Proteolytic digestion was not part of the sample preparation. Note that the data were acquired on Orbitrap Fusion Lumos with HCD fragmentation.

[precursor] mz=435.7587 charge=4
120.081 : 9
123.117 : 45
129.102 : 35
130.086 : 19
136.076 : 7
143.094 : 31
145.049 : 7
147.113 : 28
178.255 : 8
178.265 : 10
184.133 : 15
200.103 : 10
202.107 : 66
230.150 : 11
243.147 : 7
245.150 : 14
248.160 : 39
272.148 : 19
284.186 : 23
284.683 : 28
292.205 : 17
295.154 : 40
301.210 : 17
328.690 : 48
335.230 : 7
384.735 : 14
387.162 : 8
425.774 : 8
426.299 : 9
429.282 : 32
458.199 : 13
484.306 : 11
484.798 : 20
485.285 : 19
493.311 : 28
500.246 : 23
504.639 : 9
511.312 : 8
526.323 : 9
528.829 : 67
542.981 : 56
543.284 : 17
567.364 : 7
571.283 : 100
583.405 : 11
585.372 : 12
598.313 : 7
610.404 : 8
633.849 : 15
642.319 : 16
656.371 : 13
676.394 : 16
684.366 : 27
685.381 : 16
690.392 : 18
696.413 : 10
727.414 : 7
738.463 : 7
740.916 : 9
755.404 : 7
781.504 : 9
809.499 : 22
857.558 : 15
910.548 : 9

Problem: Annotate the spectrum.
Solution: y1 at 147.113 | y2 at 248.160 | y8 at 857.558 | y8^2 at 429.282 | y9^2 at 493.311 | y10^2 at 528.829 | y11^2 at 585.372 | y14^3 at 504.639 | y15^3 at 542.981 | b4 at 500.246 | b5 at 571.283 | b6 at 684.366 | b7 at 755.404 | b12^2 at 633.849 | b13^2 at 690.392 | y1-H2O at 129.102 | y1-NH3 at 130.086 | y2-H2O at 230.150 | y9-H2O^2 at 484.306 | y9-NH3^2 at 484.798 | a6 at 656.371 | a7 at 727.414 | internal-AQ at 200.103 | internal-DRD at 387.162 | internal-DRDA at 458.199

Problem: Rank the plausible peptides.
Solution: IDRDAIAQAVRGLITK (prob. 99%)

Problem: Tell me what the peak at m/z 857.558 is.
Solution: At m/z 857.558: y8, corresponding to the last 8 residues (AVRGLITK), charge 1+.